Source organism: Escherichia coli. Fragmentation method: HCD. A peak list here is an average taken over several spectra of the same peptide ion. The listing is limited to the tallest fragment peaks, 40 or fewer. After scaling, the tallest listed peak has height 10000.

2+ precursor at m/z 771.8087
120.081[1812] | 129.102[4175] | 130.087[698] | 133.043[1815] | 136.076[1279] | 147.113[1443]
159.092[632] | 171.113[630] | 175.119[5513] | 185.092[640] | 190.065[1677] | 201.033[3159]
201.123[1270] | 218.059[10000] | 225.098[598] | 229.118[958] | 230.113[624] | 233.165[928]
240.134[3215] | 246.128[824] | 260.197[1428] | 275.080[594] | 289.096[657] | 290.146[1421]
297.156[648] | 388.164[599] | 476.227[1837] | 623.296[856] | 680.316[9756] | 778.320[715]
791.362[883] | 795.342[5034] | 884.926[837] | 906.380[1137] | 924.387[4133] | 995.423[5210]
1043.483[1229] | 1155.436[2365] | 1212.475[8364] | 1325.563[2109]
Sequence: GC(cam)LGC(cam)AEN(deam)GFWDR
Probability correct: 99%
Mods: carbamidomethylation on C2, carbamidomethylation on C5 and deamidation on N8 | Explained intensity: 70% | Source protein: Hydrogenase-1 small chain (hyaA, P69739) | Location: 293-305
Annotation: 218.059 -> b2 | 680.316 -> y5 | 1212.475 -> y10 | 175.119 -> y1 | 995.423 -> y8 | 795.342 -> y6 | 924.387 -> y7 | 1325.563 -> y11 | 476.227 -> y3 | 133.043 -> imm C(cam) | 120.081 -> imm F | 190.065 -> a2 | 290.146 -> y2 | 906.380 -> y7-H2O | 623.296 -> y4 | 778.320 -> y6-NH3 | 289.096 -> int. GC(cam)A | 159.092 -> imm W | 171.113 -> int. LG | 388.164 -> b4